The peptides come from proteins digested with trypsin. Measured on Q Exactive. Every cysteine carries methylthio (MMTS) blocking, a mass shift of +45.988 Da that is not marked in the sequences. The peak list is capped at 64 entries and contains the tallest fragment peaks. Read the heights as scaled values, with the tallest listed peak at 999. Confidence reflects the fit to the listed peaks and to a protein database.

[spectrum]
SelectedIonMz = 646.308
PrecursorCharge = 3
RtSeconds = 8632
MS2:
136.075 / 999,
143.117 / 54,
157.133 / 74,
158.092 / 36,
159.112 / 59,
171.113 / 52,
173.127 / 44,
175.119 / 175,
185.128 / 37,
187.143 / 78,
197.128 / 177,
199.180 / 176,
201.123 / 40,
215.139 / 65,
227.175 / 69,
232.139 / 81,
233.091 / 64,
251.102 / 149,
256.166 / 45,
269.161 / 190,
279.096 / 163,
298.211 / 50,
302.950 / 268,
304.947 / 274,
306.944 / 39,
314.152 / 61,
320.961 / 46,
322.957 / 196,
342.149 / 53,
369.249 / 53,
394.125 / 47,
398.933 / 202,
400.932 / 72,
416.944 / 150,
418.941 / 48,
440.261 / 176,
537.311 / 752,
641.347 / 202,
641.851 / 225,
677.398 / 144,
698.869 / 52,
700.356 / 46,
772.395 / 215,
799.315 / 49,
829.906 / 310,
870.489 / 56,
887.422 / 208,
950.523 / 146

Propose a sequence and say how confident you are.
  YDDFDGIRYDEIIFR (0.99)

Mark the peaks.
136.075 = imm Y; 158.092 = y1-NH3; 175.119 = y1; 251.102 = a2; 279.096 = b2; 394.125 = b3; 641.347 = y10(2+); 641.851 = y10(2+) 13C; 677.398 = y5; 698.869 = y11(2+); 772.395 = y12(2+); 829.906 = y13(2+); 887.422 = y14(2+)

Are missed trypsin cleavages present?
1 skipped, after R8.

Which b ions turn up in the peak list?
b2 and b3.

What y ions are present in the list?
y1, y5, y10, y11, y12, y13 and y14.